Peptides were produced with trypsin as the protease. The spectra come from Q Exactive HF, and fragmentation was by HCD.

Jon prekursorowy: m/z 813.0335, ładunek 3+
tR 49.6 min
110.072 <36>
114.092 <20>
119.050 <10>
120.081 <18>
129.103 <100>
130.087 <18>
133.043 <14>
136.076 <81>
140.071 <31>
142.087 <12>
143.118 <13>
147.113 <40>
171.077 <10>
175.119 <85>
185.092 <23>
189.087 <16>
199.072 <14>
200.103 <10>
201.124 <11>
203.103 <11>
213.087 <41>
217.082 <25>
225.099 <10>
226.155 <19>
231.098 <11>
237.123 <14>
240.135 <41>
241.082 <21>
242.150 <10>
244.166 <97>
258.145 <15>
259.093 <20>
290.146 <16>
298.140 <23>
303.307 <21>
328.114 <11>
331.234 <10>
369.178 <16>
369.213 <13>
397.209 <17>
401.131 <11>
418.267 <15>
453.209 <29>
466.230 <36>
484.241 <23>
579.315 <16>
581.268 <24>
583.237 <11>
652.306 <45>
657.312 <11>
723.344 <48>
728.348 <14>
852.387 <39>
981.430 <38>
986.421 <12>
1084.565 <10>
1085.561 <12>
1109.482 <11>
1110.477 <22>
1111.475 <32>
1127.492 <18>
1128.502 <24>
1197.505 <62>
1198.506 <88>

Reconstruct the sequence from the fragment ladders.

The neutral mass is 2436.079 Da for the 3+ precursor at m/z 813.0335.

Series: y; read from: C-terminus; start: water plus a proton (19.018):
y1 175.119: +156.101 = R
y2 290.146: +115.027 = D
y3 453.209: +163.063 = Y
y4 581.268: +128.059 = Q
y5 652.306: +71.038 = A
y6 723.344: +71.038 = A
y7 852.387: +129.043 = E
y8 981.430: +129.043 = E
y9 1110.477: +129.047 = E
y10 1197.505: +87.028 = S
Between the last y ion and the whole peptide (MH+): 1239.58 = an open gap

For the b series, read from the N-terminus and start from a proton (1.007):
b1 142.087: +141.080 = V with the terminal +42.01
b ion 657.312: +515.225 = an open gap
b ion 728.348: +71.036 = A
b ion 1127.492: +399.144 = an open gap

Across the two ladders, b 1127.492 to the complement of y 1197.505: 113.10 = L/I

Partial sequence: (+42.01)-V[515.225]A[399.144]LSEEEAAQYDR. Read L as L or I.

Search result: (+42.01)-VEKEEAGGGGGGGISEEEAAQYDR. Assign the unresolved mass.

The gap of 515.225 is EKEE, calculated 515.223.
The gap of 399.144 is GGGGGGG, calculated 399.150.
The whole peptide comes to 2436.068 Da, against 2436.079 measured.

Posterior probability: 0.99
Ion assignments: 114.092 a1 | 136.076 Y immonium | 142.087 b1 | 175.119 y1 | 240.135 internal GIS-H2O | 258.145 internal GIS | 290.146 y2 | 453.209 y3 | 581.268 y4 | 652.306 y5 | 657.312 b5 | 723.344 y6 | 728.348 b6 | 852.387 y7 | 981.430 y8 | 1109.482 b13-H2O | 1110.477 y9 | 1127.492 b13 | 1128.502 b13 13C | 1197.505 y10 | 1198.506 y10 13C